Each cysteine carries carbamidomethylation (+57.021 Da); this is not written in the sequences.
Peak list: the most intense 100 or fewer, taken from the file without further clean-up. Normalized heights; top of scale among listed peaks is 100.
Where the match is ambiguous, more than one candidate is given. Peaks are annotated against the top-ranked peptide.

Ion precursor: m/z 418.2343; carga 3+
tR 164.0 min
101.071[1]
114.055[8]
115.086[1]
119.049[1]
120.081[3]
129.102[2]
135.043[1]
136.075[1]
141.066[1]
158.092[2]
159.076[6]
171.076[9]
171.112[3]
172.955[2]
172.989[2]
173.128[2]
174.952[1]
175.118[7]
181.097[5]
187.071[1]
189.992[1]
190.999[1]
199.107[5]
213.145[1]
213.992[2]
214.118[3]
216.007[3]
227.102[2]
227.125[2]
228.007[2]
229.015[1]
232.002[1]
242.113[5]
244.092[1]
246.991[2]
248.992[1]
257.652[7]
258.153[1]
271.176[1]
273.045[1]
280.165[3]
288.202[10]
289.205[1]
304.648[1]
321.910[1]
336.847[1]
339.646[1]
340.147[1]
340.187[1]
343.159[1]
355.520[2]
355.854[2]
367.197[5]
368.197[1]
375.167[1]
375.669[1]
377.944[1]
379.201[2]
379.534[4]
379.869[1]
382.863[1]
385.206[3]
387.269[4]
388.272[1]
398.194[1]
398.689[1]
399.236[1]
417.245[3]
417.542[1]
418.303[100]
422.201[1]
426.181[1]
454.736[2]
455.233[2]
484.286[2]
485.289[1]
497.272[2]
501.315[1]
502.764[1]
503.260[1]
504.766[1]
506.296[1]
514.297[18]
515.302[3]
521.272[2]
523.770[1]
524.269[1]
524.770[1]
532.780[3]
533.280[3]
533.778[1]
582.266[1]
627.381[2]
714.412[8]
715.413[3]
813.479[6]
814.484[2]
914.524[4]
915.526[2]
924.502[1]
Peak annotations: 514.297 [y4]; 288.202 [y2]; 171.076 [b2]; 714.412 [y6]; 114.055 [b1]; 175.118 [y1]; 257.652 [y4^2]; 813.479 [y7]; 181.097 [int(PT-H2O)]; 199.107 [int(PT)]; 242.113 [b3]; 914.524 [y8]; 515.302 [y4 isotope]; 715.413 [y6 isotope]; 385.206 [int(PTVS)]; 171.112 [int(PT-CO)]; 214.118 [a3]; 627.381 [y5]; 227.102 [int(PE)]; 497.272 [y4-NH3]; 158.092 [y1-NH3]; 814.484 [y7 isotope]; 915.526 [y8 isotope]; 521.272 [b6-H2O]; 506.296 [y9^2]; 271.176 [y2-NH3]; 258.153 [y4^2 isotope]; 399.236 [y3-H2O]; 289.205 [y2 isotope]; 422.201 [b5-H2O]; 340.187 [int(LPE)]
Likeliest peptide: [Acetyl]-AGAPTVSLPELR
Certainty: 99%
PTMs: acetylation on the N-terminus; Precursor mass error: -1.0 ppm; Matched intensity: 38%; Bonds covered: 10 of 11; Source protein: Thiosulfate:glutathione sulfurtransferase (TSTD1, Q8NFU3); Residues: 2-13; Measured neutral mass: 1251.681 Da; Order not fixed by the main ion series: P9-E10

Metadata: The analysed material came from Homo sapiens. Conditions of this sample: material: colorectal tissue, microdissected cells (FFPE); clinical group: normal mucosa. The enzyme used for digestion was trypsin. The fragments were produced by HCD.